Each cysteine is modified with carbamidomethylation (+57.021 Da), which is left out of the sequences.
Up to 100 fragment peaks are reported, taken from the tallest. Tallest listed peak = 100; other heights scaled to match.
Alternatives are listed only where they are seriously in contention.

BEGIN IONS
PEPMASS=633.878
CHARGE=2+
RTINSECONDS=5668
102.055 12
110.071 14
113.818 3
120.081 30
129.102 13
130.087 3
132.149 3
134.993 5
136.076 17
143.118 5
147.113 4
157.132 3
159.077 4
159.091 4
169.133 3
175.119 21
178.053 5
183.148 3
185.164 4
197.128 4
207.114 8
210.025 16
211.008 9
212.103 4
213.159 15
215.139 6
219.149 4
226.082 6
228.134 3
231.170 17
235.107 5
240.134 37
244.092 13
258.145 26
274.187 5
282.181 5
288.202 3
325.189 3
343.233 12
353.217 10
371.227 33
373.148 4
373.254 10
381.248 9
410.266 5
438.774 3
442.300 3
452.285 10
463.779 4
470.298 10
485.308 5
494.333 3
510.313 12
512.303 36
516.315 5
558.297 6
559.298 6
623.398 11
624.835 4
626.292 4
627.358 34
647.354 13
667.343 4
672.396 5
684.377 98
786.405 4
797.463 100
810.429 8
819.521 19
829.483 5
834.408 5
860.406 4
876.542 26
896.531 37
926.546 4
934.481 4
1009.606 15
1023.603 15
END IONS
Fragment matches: 175.12 y1, 627.36 y6, 684.38 y7, 797.46 y8, 896.53 y9, 1009.61 y10, 159.08 b2, 258.15 b3, 371.23 b4, 470.30 b5, 240.13 b3-H2O, 353.22 b4-H2O, 452.29 b5-H2O, 343.23 a4, 442.30 a5, 185.16 int. VL-CO, 212.10 int. GPG, 213.16 int. VL, 228.13 int. GLG, 325.19 int. LGPG
Assignment: ASVLVLGPGLGQR
How sure: very strong, 99%
PTMs: none
Formula: C56H99N17O16
Calculated mass: 1265.7456 Da
Explained intensity: 51%
Bonds covered: 7 of 12
Species: Pseudomonas aeruginosa
Further peaks fit a co-eluting peptide: ENFGPVLHVVR (2+, m/z 633.85): 244.09 b2, 274.19 y2, 373.25 y3, 510.31 y4, 623.40 y5, 819.52 y7, 876.54 y8, 1023.60 y9

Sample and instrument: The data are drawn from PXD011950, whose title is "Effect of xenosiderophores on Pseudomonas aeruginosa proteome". The sample is from Pseudomonas aeruginosa PAO1. Sample details: strain: PAO1; material: cell lysate; medium: iron-starvation medium. The protease here was trypsin. Note that the instrument was Q Exactive.